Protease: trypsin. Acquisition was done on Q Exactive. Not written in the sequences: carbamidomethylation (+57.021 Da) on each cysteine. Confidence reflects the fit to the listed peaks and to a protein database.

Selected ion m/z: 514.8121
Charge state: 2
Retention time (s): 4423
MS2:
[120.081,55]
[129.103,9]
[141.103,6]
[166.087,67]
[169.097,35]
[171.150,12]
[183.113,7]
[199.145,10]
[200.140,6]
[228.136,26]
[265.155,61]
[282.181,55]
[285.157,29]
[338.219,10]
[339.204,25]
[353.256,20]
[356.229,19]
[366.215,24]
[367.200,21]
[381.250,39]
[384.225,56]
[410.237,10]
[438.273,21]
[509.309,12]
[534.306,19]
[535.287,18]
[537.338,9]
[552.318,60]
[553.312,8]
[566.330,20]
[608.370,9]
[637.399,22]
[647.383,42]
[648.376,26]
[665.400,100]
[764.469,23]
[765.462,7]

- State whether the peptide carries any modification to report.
  Negative.

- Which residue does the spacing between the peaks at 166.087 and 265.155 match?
  gap=99.068; residue=valine (V); residue mass=99.068

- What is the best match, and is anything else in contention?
  QVGVPAIVVF, very high, 99%

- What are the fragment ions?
  120.08 [imm. F]; 141.10 [internal PA-CO]; 166.09 [y1]; 169.10 [internal PA]; 171.15 [internal VV-CO]; 199.15 [internal VV]; 200.14 [a2]; 228.14 [b2]; 265.16 [y2]; 282.18 [internal PAI]; 285.16 [b3]; 356.23 [a4]; 366.22 [b4-H2O]; 367.20 [b4-NH3]; 381.25 [internal VPAI]; 384.23 [b4]; 534.31 [b6-H2O]; 535.29 [b6-NH3]; 552.32 [b6]; 647.38 [b7-H2O]; 648.38 [b7-NH3]; 665.40 [b7]; 764.47 [b8]